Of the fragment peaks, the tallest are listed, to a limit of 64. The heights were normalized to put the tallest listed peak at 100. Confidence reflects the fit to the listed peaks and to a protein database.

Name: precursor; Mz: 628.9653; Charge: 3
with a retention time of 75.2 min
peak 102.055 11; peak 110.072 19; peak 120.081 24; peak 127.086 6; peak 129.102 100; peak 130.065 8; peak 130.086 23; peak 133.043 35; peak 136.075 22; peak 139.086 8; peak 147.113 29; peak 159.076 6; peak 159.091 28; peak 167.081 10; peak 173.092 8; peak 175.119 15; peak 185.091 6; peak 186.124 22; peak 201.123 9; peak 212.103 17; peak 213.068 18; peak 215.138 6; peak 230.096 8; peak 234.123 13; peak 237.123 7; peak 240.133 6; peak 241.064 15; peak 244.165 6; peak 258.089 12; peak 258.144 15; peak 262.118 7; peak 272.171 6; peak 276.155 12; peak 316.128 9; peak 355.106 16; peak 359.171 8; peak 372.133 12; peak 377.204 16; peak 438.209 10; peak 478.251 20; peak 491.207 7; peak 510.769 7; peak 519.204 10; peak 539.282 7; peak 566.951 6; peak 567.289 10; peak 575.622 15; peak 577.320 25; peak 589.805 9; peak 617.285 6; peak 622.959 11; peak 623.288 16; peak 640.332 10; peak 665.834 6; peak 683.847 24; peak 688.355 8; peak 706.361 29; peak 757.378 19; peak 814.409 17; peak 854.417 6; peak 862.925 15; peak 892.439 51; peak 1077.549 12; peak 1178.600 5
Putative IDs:
* C(+57.02)PNFSTTGKWEVTTEK [99%]
PTMs: carbamidomethylation on C1
Molecular formula: C82H125N21O28S
Share of listed intensity explained: 80%
Bonds covered: 15 of 15
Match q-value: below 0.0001
From protein: Flavin-containing monooxygenase 3 (Fmo3, P97501)
Protein positions: 116-131
Measured neutral mass: 1883.874 Da
Residues the ladder does not order: none
Interpreted peaks:
peak 102.055 11 immonium E; peak 110.072 19 unknown; peak 120.081 24 immonium F; peak 127.086 6 unknown; peak 129.102 100 y1-H2O; peak 130.065 8 unknown; peak 130.086 23 y1-NH3; peak 133.043 35 a1; peak 136.075 22 unknown; peak 139.086 8 unknown; peak 147.113 29 y1; peak 159.076 6 int. TG; peak 159.091 28 immonium W; peak 167.081 10 unknown; peak 173.092 8 unknown; peak 175.119 15 unknown; peak 185.091 6 unknown; peak 186.124 22 int. GK; peak 201.123 9 int. VT; peak 212.103 17 int. PN; peak 213.068 18 unknown; peak 215.138 6 unknown; peak 230.096 8 a2; peak 234.123 13 int. NF-CO; peak 237.123 7 unknown; peak 240.133 6 unknown; peak 241.064 15 unknown; peak 244.165 6 unknown; peak 258.089 12 b2; peak 258.144 15 y2-H2O; peak 262.118 7 int. NF; peak 272.171 6 unknown; peak 276.155 12 y2; peak 316.128 9 int. WE; peak 355.106 16 b3-NH3; peak 359.171 8 int. PNF; peak 372.133 12 b3; peak 377.204 16 y3; peak 438.209 10 y7-NH3²⁺; peak 478.251 20 y4; peak 491.207 7 a4; peak 510.769 7 y8²⁺; peak 519.204 10 b4; peak 539.282 7 y9²⁺; peak 566.951 6 unknown; peak 567.289 10 unknown; peak 575.622 15 y15³⁺; peak 577.320 25 y5; peak 589.805 9 y10²⁺; peak 617.285 6 unknown; peak 622.959 11 p-H2O³⁺; peak 623.288 16 p-NH3³⁺; peak 640.332 10 y11²⁺; peak 665.834 6 unknown; peak 683.847 24 y12²⁺; peak 688.355 8 y6-H2O; peak 706.361 29 y6; peak 757.378 19 y13²⁺; peak 814.409 17 y14²⁺; peak 854.417 6 y15-NH3²⁺; peak 862.925 15 y15²⁺; peak 892.439 51 y7; peak 1077.549 12 y9; peak 1178.600 5 y10

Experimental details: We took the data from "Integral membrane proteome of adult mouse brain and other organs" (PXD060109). The biological source of the sample is Mus musculus. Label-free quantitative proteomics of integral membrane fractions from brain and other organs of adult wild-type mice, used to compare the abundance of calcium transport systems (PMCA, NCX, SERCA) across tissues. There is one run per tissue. Sample conditions: genotype: wild type; material: lung; extract: integral membrane fraction (carbonate-extracted); time: adult. Proteolysis was carried out with trypsin.